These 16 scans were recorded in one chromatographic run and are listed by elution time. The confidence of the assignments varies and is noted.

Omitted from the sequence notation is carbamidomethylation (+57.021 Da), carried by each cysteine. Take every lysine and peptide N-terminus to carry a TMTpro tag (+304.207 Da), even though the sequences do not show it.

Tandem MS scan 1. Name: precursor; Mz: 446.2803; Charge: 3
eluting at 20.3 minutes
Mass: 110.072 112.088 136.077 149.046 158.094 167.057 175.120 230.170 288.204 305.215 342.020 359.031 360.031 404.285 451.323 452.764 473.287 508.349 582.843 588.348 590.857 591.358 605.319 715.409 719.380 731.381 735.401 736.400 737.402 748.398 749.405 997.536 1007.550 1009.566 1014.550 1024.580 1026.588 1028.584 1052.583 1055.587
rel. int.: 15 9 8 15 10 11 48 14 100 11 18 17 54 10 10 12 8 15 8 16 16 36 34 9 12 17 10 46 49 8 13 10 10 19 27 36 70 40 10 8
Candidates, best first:
1. VRDGPGK, 45%
2. other, 55%
Observed mass: 1335.819 Da
Assigned peaks:
- imm. R-17, 112.088
- tag ion, 305.215
- b1, 404.285
- y1, 451.323
- y2, 508.349
- b4-17, 715.409

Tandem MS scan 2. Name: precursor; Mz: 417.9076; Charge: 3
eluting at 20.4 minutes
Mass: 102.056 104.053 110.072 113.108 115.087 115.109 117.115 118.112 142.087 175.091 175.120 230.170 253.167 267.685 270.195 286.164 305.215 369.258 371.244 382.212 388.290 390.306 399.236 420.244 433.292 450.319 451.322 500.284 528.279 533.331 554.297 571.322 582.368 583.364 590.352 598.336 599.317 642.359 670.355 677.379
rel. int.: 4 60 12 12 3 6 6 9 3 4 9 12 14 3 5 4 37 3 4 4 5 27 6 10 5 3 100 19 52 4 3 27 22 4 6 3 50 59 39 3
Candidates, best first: unknown
Observed mass: 1250.701 Da

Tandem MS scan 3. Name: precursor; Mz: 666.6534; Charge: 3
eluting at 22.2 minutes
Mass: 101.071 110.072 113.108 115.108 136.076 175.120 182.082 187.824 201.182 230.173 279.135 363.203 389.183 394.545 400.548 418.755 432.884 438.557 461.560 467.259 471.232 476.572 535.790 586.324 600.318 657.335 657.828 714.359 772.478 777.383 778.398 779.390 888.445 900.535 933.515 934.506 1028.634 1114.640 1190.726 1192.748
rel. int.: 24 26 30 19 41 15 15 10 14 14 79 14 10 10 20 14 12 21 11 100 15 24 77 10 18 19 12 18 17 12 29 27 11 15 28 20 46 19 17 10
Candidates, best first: unknown
Observed mass: 1996.938 Da

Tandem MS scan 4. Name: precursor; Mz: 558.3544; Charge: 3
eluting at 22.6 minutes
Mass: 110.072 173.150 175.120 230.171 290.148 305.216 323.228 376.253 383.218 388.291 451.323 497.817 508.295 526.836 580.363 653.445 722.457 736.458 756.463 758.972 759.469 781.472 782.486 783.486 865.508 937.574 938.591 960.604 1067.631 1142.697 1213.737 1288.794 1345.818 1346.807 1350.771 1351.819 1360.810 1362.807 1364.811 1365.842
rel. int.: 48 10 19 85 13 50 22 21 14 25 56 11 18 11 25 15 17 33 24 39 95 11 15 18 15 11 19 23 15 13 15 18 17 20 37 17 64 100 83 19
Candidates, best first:
1. AKEGVEK, 90%
From protein: Synaptic vesicle membrane protein VAT-1 homolog-like (Vat1l, Q80TB8)
Observed mass: 1672.041 Da
Assigned peaks:
- tag ion, 305.216
- b1, 376.253
- y1, 451.323
- b4^2, 497.817
- y2, 580.363
- y4, 736.458
- y5, 865.508

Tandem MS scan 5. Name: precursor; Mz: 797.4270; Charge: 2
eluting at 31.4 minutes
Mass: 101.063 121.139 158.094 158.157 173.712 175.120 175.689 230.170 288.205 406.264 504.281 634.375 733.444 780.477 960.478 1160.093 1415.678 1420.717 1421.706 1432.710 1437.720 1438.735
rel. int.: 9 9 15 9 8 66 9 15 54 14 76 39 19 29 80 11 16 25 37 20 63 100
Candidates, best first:
1. TLDVNQDSELR, 95%
From protein: Protein S100-A13 (S100a13, P97352)
Observed mass: 1592.839 Da
Assigned peaks:
- y1-17, 158.094
- y1, 175.120
- y2, 288.205
- b1, 406.264
- y4, 504.281
- b3, 634.375
- b4, 733.444
- y8, 960.478

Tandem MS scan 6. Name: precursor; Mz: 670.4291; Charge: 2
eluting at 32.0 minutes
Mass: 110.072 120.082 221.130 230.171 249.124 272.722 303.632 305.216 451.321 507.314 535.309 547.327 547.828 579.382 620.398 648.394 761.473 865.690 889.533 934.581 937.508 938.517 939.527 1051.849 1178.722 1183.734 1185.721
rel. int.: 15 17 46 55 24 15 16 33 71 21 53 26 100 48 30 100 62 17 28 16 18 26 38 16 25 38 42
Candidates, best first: no peptide assigned
Observed mass: 1338.844 Da

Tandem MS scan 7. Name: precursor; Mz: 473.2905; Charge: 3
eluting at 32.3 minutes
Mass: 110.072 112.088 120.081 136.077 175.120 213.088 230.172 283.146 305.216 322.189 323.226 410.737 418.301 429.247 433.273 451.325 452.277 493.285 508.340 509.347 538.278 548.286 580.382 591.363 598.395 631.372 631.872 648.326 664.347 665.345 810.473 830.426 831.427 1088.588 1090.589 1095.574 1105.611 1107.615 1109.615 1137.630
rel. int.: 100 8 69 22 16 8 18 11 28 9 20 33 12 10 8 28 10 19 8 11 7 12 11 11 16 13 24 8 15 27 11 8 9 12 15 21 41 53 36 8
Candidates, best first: not identified
Observed mass: 1416.850 Da

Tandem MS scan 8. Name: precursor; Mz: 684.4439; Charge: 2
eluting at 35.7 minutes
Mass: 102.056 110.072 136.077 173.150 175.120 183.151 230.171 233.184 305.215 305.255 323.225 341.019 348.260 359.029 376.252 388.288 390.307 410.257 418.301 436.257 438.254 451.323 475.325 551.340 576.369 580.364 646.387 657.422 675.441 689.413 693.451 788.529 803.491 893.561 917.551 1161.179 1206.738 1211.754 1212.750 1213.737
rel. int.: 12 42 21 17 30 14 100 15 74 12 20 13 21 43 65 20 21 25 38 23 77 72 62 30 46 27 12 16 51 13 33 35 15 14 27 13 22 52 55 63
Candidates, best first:
1. AVTVLEK, 85%
2. other, 15%
From protein: Biotin--protein ligase (Hlcs, Q920N2)
Observed mass: 1366.873 Da
Assigned peaks:
- imm. E, 102.056
- tag ion, 305.215
- a1, 348.260
- b1, 376.252
- y1, 451.323
- b2, 475.325
- b3, 576.369
- y2, 580.364
- b4-18, 657.422
- b4, 675.441
- y3, 693.451
- b5, 788.529
- y5, 893.561
- b6, 917.551

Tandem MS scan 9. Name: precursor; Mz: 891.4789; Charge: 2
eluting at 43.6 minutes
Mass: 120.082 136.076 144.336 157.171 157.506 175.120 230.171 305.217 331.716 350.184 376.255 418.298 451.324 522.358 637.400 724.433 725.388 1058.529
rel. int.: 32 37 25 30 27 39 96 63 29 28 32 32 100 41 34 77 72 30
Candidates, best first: unknown
Observed mass: 1780.943 Da

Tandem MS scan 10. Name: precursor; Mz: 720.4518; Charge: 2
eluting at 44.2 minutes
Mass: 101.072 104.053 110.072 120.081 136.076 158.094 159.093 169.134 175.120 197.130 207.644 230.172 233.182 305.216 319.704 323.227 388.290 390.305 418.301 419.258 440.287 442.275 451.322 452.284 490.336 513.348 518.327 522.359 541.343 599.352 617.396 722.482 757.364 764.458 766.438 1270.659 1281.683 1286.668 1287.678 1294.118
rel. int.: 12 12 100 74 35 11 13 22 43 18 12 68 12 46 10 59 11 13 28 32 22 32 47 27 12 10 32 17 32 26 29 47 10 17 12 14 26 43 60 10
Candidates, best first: unidentified
Observed mass: 1438.889 Da

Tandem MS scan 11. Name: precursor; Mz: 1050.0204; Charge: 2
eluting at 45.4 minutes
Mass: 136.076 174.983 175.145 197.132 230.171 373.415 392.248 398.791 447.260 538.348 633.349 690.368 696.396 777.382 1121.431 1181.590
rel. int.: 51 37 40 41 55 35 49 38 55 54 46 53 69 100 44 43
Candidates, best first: no peptide assigned
Observed mass: 2098.026 Da

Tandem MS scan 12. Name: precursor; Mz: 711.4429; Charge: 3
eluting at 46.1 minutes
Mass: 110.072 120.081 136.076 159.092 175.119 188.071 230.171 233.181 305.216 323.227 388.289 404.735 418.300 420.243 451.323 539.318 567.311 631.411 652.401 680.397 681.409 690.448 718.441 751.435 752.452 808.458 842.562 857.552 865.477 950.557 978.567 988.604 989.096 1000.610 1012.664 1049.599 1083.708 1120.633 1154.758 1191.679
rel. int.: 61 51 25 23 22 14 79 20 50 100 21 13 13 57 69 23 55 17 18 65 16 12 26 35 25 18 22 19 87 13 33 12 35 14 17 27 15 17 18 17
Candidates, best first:
1. LTAM[+15.9949]QALAEKK, 30%
2. other, 70%
Observed mass: 2131.307 Da
Assigned peaks:
- tag ion, 305.216
- b1, 418.300
- y1, 451.323
- b5, 865.477
- y3, 1012.664
- b7, 1049.599
- y4, 1083.708
- b8, 1120.633

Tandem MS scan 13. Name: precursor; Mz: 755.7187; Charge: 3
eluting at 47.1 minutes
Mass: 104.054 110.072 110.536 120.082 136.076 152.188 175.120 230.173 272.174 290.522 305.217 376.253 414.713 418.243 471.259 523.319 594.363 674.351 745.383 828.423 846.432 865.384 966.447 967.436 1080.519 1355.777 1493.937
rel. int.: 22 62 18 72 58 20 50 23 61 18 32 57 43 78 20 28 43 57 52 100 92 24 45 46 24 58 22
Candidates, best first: unassigned
Observed mass: 2264.134 Da

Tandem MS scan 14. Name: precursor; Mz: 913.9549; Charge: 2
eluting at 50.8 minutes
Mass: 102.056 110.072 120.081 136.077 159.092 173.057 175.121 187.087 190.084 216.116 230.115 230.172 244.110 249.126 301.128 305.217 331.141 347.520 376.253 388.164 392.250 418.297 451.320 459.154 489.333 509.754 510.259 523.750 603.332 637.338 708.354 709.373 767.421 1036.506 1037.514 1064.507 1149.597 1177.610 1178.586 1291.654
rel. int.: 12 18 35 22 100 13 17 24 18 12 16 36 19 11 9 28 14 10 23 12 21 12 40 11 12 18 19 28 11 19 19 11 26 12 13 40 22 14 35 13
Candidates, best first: none found
Observed mass: 1825.895 Da

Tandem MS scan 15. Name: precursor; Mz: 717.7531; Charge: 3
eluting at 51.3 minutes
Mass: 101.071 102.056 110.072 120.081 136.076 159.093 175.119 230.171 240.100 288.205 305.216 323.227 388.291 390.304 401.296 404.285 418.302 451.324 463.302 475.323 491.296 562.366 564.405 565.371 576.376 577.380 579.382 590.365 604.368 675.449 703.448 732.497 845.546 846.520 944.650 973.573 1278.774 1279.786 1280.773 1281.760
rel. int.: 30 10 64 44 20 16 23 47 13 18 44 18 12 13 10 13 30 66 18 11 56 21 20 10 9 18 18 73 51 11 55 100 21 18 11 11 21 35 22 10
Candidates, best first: not identified
Observed mass: 2150.237 Da

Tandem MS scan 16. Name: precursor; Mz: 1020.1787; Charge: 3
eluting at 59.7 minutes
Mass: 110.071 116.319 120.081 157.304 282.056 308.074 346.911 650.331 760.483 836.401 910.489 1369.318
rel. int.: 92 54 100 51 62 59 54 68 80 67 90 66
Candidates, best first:
1. TEDWMGSSVDPPCFGQSLPLVYLR, 60%
2. other, 40%
Observed mass: 3057.514 Da
Assigned peaks:
- imm. F, 120.081
- b3, 650.331
- y6, 760.483
- b4, 836.401

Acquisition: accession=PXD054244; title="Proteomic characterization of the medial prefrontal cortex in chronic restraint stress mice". The sample was obtained from Mus musculus. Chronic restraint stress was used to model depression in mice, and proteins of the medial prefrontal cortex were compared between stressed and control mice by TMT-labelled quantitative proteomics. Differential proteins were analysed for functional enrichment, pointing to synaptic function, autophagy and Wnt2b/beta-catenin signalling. Experimental condition: material: medial prefrontal cortex. Proteins were proteolysed with trypsin. Spectrometer: Orbitrap Fusion Lumos.